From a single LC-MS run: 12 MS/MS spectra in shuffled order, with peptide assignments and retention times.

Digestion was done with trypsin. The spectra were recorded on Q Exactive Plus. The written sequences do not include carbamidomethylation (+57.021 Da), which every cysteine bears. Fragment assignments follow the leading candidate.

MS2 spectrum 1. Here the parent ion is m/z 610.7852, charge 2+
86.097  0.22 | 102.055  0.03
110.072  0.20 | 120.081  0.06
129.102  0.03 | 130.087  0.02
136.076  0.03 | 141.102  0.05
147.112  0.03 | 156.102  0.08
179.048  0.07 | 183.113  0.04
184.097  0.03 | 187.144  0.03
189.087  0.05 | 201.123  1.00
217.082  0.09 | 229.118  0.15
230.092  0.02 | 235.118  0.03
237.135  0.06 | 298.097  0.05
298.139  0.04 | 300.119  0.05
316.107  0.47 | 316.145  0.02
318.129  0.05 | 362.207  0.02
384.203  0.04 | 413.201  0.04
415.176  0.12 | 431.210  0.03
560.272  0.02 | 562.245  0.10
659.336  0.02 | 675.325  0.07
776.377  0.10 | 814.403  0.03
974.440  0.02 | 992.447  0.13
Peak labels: 86.097 = immonium L/I, 102.055 = immonium E, 110.072 = immonium H, 120.081 = immonium F, 179.048 = y1, 189.087 = int(SE-CO), 201.123 = a2, 217.082 = int(SE), 229.118 = b2, 237.135 = int(VH), 298.097 = y2-H2O, 298.139 = b3-H2O, 300.119 = int(SET-H2O), 316.107 = y2, 316.145 = b3, 318.129 = int(SET), 362.207 = int(TLF), 384.203 = int(FVH), 415.176 = y3, 431.210 = int(ISET), 562.245 = y4, 675.325 = y5, 776.377 = y6, 974.440 = y8-H2O, 992.447 = y8
Plausible peptides:
1. DISETLFVHC, 99%
Recorded at 108.4 min

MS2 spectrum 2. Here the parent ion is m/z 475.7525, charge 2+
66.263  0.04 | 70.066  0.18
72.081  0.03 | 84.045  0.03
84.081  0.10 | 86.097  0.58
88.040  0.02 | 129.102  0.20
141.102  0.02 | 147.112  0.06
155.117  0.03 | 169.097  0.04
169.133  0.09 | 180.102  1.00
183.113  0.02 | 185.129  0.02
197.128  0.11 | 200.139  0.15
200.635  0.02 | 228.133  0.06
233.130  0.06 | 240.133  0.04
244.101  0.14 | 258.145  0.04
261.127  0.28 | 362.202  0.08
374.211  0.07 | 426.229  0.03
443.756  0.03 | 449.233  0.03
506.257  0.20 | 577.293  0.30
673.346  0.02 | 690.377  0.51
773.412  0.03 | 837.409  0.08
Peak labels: 84.045 = immonium Q-NH3, 84.081 = immonium K-NH3, 86.097 = immonium L/I, 129.102 = y1-H2O, 147.112 = y1, 185.129 = int(LA), 197.128 = b2-CH4SO, 233.130 = a2, 258.145 = y2-NH3, 261.127 = b2, 362.202 = y3, 374.211 = b3, 443.756 = prec-CH4SO++, 449.233 = y4, 506.257 = y5, 577.293 = y6, 673.346 = y7-NH3, 690.377 = y7, 773.412 = y8-CH4SO, 837.409 = y8
Plausible peptides:
1. LM(ox)LAGSSQK, 99%
Recorded at 35.9 min

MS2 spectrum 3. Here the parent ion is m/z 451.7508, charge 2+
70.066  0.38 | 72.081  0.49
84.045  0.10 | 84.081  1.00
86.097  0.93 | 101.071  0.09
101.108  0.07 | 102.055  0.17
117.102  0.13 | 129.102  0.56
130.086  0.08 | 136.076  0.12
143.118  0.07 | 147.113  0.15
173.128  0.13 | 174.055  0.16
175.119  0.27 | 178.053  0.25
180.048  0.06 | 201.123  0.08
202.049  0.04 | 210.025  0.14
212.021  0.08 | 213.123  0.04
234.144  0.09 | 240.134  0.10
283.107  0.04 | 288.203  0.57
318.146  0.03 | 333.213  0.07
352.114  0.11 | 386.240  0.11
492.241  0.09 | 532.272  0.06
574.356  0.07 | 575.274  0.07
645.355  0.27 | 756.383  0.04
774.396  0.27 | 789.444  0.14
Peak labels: 84.045 = immonium E-H2O, 84.081 = immonium K-NH3, 86.097 = immonium L/I, 101.108 = a1, 102.055 = immonium E, 175.119 = y1, 240.134 = b2-H2O, 288.203 = y2, 532.272 = y4, 645.355 = y5, 756.383 = y6-H2O, 774.396 = y6
Plausible peptides:
1. KELEDLR, 98%
Recorded at 36.9 min

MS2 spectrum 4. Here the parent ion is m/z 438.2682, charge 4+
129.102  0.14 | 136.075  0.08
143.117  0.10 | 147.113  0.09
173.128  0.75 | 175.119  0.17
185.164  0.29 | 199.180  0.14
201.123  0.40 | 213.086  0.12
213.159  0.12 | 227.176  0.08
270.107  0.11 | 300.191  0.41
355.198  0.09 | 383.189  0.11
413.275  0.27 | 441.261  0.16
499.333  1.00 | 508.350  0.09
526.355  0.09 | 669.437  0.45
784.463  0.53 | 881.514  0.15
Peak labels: 173.128 = a2, 175.119 = y1, 185.164 = int(VI-CO), 199.180 = int(IL-CO), 201.123 = b2, 213.086 = int(PD), 213.159 = int(VI), 227.176 = int(IL), 270.107 = int(PDG), 300.191 = b3, 383.189 = int(PDGI), 413.275 = b4, 441.261 = y8++, 499.333 = y4, 508.350 = b5-H2O, 526.355 = b5, 669.437 = y6, 784.463 = y7, 881.514 = y8
Plausible peptides:
1. TVVILIETPDGIPVKR, 99%
Recorded at 116.4 min

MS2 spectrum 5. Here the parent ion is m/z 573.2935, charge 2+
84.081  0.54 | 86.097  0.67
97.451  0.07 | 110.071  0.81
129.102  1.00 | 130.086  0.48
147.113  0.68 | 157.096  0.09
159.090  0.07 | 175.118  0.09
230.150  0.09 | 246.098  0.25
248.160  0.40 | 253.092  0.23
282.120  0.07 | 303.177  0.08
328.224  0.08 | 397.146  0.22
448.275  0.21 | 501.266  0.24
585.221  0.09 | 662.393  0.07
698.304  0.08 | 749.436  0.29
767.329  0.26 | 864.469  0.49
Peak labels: 84.081 = immonium K-NH3, 86.097 = immonium L/I, 110.071 = immonium H, 129.102 = y1-H2O, 130.086 = y1-NH3, 147.113 = y1, 230.150 = y2-H2O, 248.160 = y2, 253.092 = int(HD), 282.120 = b3, 397.146 = b4, 448.275 = y4, 501.266 = y9++, 585.221 = b6, 698.304 = b7, 749.436 = y7, 767.329 = b8-H2O, 864.469 = y8
Plausible peptides:
1. GSHDSTISLTK, 99%
Recorded at 38.1 min

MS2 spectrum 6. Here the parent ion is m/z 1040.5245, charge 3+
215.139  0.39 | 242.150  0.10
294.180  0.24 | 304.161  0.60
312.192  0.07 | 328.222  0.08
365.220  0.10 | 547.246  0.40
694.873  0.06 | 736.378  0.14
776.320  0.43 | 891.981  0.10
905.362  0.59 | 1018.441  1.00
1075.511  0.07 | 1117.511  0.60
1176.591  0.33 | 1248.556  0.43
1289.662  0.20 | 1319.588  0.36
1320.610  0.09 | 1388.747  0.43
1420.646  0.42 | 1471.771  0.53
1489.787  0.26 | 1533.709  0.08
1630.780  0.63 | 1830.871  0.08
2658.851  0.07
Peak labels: 215.139 = b2, 242.150 = int(LQ), 294.180 = int(TPL-H2O), 304.161 = y2, 312.192 = int(TPL), 328.222 = b3, 547.246 = y5, 694.873 = b12++, 736.378 = b13-H2O++, 776.320 = y7, 891.981 = b16-H2O++, 905.362 = y8, 1018.441 = y9, 1117.511 = y10, 1176.591 = b10, 1248.556 = y11, 1289.662 = b11, 1319.588 = y12, 1388.747 = b12, 1420.646 = y13, 1471.771 = b13-H2O, 1489.787 = b13, 1533.709 = y14, 1630.780 = y15, 1830.871 = y17
Plausible peptides:
1. TILQMSLDHHIVTPLTAMVIENDAGDER, 99%
Recorded at 151.7 min

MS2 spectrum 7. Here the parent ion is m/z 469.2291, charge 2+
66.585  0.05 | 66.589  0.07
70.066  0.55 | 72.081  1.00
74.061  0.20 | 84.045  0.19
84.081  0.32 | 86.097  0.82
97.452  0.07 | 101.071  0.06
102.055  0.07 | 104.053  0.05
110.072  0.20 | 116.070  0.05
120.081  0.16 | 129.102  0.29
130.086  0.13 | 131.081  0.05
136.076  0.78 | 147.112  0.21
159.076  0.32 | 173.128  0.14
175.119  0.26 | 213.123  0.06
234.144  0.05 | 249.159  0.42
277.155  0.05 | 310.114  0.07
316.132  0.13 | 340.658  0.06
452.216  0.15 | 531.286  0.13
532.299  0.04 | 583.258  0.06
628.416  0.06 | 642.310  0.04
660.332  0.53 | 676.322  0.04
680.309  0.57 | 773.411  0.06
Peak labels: 70.066 = immonium P, 72.081 = immonium V, 74.061 = a1, 84.081 = immonium K-NH3, 104.053 = immonium M, 129.102 = y1-H2O, 130.086 = y1-NH3, 131.081 = a2, 147.112 = y1, 159.076 = b2, 234.144 = y2, 316.132 = int(PMS), 340.658 = y6++, 452.216 = y4, 583.258 = y5, 680.309 = y6
Plausible peptides:
1. TGVPMSMSK, 99%
Recorded at 50.2 min

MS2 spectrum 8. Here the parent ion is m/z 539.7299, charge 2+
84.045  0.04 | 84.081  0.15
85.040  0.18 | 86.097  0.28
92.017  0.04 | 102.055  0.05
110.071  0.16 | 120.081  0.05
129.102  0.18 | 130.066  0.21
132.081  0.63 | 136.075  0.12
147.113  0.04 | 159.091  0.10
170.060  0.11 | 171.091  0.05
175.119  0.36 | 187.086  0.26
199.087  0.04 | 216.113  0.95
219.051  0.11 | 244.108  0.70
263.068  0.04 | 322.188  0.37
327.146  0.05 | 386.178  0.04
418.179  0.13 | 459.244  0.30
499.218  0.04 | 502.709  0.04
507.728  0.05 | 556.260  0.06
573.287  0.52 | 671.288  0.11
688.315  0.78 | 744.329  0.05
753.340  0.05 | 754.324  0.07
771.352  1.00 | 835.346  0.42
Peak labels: 110.071 = immonium H, 120.081 = immonium F, 159.091 = immonium W, 175.119 = y1, 216.113 = a2, 244.108 = b2, 263.068 = int(M(ox)D), 322.188 = y2, 327.146 = b3-CH4SO, 386.178 = y6-CH4SO++, 418.179 = y6++, 459.244 = y3, 502.709 = y7-NH3++, 507.728 = prec-CH4SO++, 556.260 = y4-NH3, 573.287 = y4, 671.288 = y5-NH3, 688.315 = y5, 771.352 = y6-CH4SO, 835.346 = y6
Plausible peptides:
1. GWM(ox)DNHFR, 99%
Recorded at 50.2 min

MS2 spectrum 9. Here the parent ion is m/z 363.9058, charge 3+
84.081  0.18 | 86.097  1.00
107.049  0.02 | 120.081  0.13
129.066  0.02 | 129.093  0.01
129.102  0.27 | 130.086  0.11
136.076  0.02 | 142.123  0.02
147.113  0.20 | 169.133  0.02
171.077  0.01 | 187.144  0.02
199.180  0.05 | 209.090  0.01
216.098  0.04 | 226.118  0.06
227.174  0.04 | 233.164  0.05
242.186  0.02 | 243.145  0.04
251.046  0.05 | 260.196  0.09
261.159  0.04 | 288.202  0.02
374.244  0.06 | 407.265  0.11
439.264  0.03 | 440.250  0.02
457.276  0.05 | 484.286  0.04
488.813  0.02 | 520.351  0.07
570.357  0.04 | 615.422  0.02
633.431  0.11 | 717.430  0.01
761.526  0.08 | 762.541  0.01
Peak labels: 84.081 = immonium K-NH3, 86.097 = immonium L/I, 120.081 = immonium F, 129.102 = y1-H2O, 130.086 = y1-NH3, 147.113 = y1, 187.144 = a2, 199.180 = int(LI-CO), 216.098 = int(TN), 227.174 = int(LI), 233.164 = int(IF-CO), 242.186 = y2-H2O, 243.145 = int(NK), 260.196 = y2, 261.159 = int(IF), 374.244 = int(LIF), 407.265 = y3, 439.264 = b4-H2O, 440.250 = b4-NH3, 457.276 = b4, 488.813 = y8++, 520.351 = y4, 570.357 = b5, 633.431 = y5, 761.526 = y6
Plausible peptides:
1. ITNKLIFLK, 99%
Recorded at 92.5 min

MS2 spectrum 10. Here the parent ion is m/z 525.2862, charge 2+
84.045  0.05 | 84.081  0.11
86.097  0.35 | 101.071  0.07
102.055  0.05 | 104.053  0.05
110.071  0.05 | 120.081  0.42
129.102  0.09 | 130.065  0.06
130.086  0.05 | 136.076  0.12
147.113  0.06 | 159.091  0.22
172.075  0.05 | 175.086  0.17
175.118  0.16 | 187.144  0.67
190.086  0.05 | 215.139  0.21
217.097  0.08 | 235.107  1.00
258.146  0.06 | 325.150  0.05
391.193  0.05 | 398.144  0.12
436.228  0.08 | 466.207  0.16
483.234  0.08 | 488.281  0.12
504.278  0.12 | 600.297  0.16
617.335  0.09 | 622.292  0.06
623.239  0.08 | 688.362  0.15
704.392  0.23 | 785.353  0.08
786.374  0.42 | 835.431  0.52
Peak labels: 84.045 = immonium E-H2O, 86.097 = immonium L/I, 102.055 = immonium E, 104.053 = immonium M, 175.118 = y1, 187.144 = a2, 215.139 = b2, 391.193 = y3, 504.278 = y4, 704.392 = y6, 835.431 = y7
Plausible peptides:
1. TIMSILSER, 99%
Apparently also in the isolation window: IGGHGAEYVAEALER (3+, m/z 524.60): 488.281 = y4, 622.292 = b7, 688.362 = y6, 785.353 = b8
Recorded at 111.3 min

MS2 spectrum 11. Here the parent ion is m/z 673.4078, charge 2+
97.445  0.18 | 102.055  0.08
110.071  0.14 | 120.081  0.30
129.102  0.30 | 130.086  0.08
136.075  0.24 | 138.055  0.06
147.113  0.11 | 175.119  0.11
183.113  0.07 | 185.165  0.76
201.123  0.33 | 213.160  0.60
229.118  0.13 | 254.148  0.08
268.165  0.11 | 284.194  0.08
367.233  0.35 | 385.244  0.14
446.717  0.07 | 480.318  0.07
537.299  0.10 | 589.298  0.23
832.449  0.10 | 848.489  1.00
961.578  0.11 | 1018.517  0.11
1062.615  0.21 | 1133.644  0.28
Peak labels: 129.102 = y1-H2O, 130.086 = y1-NH3, 136.075 = immonium Y, 147.113 = y1, 185.165 = a2, 213.160 = b2, 284.194 = b3, 367.233 = b4-H2O, 385.244 = b4, 480.318 = b5-H2O, 537.299 = y4, 589.298 = int(PTINY), 848.489 = y7, 961.578 = y8, 1062.615 = y9, 1133.644 = y10
Plausible peptides:
1. IVATLPTINYLK, 99%
Recorded at 124.6 min

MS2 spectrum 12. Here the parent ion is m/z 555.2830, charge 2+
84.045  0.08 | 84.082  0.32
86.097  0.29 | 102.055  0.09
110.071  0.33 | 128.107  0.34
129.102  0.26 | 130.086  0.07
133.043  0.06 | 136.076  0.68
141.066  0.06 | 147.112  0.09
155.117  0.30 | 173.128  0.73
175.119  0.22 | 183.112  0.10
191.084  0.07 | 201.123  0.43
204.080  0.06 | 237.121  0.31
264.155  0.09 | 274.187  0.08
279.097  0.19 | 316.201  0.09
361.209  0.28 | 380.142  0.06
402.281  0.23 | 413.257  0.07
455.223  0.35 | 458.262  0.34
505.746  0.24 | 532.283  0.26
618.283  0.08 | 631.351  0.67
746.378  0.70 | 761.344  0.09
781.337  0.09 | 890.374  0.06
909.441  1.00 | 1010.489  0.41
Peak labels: 84.082 = immonium K-NH3, 129.102 = y1-H2O, 130.086 = y1-NH3, 136.076 = immonium Y, 147.112 = y1, 173.128 = a2, 183.112 = b2-H2O, 201.123 = b2, 279.097 = int(YD), 380.142 = int(TYD), 455.223 = y7++, 505.746 = y8++, 532.283 = y4, 631.351 = y5, 746.378 = y6, 909.441 = y7, 1010.489 = y8
Plausible peptides:
1. VTYDVNRDK, 99%
Recorded at 29.6 min